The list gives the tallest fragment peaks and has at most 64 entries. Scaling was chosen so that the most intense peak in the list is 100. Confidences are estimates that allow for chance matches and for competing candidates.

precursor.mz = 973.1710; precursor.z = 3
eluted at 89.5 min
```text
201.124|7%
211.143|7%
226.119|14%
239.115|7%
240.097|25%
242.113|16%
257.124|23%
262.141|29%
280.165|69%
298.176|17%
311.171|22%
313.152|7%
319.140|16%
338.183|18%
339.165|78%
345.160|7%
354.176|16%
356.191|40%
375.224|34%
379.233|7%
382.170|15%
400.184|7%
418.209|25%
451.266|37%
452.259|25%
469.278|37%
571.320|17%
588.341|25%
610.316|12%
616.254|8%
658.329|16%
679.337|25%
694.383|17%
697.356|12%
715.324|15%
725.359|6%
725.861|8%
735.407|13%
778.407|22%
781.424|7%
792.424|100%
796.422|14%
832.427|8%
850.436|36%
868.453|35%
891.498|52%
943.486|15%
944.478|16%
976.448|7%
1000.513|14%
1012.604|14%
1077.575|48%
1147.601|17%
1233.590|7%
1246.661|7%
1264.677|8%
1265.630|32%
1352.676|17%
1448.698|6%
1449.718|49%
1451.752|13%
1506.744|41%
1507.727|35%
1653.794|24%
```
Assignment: QQVLPGASSPLSVFGPSGMWVGFNVIDK (prob. 0.99)
Chemical formula: C134H205N33O38S | Precursor error: +2.3 ppm | Matched intensity: 78% | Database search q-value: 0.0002 | Neutral mass: 2916.491 Da | Residues whose order the peaks leave open: P5-A7, P10-V13, G18-M19, N24-V25, D27-K28
Ions assigned: 201.124 int LS | 211.143 int LP | 226.119 int PGA | 239.115 b2-H2O+ | 240.097 b2-NH3+ | 242.113 int GPS | 257.124 b2+ | 262.141 y2+ | 280.165 int SPL-H2O | 298.176 int SPL | 313.152 int PGAS | 319.140 int GFN | 338.183 b3-H2O+ | 339.165 b3-NH3+ | 356.191 b3+ | 375.224 y3+ | 400.184 int PGASS | 418.209 int VGFN | 451.266 b4-H2O+ | 452.259 b4-NH3+ | 469.278 b4+ | 571.320 y5-NH3+ | 588.341 y5+ | 694.383 b7+ | 725.359 y13++ | 725.861 y13++ isotope | 735.407 y6+ | 781.424 b8+ | 792.424 y7+ | 850.436 b9-H2O+ | 868.453 b9+ | 891.498 y8+ | 1077.575 y9+ | 1147.601 b12-H2O+ | 1246.661 b13-H2O+ | 1264.677 b13+ | 1265.630 y11+ | 1352.676 y12+ | 1449.718 y13+ | 1451.752 b15-NH3+ | 1506.744 y14+ | 1653.794 y15+

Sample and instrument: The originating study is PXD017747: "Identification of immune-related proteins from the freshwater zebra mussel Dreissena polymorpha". The sample was taken from Dreissena polymorpha. Proteolysis was carried out with trypsin. Mass spectrometer used: Q Exactive HF.